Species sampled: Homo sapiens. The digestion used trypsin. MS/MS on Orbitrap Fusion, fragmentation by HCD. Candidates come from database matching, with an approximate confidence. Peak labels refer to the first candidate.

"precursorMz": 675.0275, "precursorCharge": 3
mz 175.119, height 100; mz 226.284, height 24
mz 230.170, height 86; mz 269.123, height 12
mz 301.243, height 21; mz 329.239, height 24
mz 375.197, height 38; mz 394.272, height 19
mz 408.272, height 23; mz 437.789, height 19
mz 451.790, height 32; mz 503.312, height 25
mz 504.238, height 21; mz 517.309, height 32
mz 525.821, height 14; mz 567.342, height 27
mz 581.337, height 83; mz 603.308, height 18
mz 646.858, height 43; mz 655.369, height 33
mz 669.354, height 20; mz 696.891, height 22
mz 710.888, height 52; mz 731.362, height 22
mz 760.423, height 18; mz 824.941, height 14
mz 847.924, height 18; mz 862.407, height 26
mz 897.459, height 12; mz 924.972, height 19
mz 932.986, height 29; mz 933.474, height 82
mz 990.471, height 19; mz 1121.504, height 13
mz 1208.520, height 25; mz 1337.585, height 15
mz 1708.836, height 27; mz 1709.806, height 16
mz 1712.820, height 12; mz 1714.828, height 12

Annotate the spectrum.
175.12 (y1); 375.20 (y3); 504.24 (y4); 603.31 (y5); 731.36 (y6); 862.41 (y7); 990.47 (y8); 1121.50 (y9); 1337.59 (y11); 847.92 (y12++); 329.24 (b1); 408.27 (b3++); 451.79 (b4++); 517.31 (b5++); 581.34 (b6++); 646.86 (b7++); 710.89 (b8++); 760.42 (b9++); 824.94 (b10++); 924.97 (b12++); 301.24 (a1); 669.35 (parent-NH3+++); 230.17 (whole tag)

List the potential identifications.
[+229.1629]-VK[+229.1629]ESMQMQVEAER (confident)